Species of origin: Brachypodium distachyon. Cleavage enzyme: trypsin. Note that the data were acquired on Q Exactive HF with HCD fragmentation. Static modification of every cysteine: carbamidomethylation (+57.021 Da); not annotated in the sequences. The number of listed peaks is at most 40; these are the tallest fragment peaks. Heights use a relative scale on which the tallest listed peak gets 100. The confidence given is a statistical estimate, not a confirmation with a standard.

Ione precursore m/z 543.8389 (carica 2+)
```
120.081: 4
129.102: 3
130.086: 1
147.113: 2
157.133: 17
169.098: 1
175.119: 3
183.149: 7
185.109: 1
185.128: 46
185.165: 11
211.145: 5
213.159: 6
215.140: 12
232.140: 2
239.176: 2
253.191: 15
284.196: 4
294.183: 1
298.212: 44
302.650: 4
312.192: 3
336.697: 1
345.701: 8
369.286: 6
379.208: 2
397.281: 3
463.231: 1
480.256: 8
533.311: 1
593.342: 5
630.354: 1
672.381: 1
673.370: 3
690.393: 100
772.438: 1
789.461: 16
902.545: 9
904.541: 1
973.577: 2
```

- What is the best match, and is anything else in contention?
  LAIVPLTFGR (prob. 99%)

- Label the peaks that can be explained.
  120.08	imm(F)
157.13	a2
175.12	y1
183.15	internal PL-CO
185.13	b2
185.17	internal IV-CO
211.15	internal PL
213.16	internal IV
215.14	internal LT
232.14	y2
284.20	internal AIV
294.18	internal PLT-H2O
298.21	b3
312.19	internal PLT
336.70	y6-H2O++
345.70	y6++
369.29	a4
379.21	y3
397.28	b4
463.23	y4-NH3
480.26	y4
593.34	y5
672.38	y6-H2O
673.37	y6-NH3
690.39	y6
772.44	y7-NH3
789.46	y7
902.55	y8
973.58	y9

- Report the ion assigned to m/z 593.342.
  m/z 593.342, ion y5, the last 5 residues (LTFGR), charge 1+.

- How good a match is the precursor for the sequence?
  The mass error is +3.2 ppm, as the calculated m/z is 543.8371.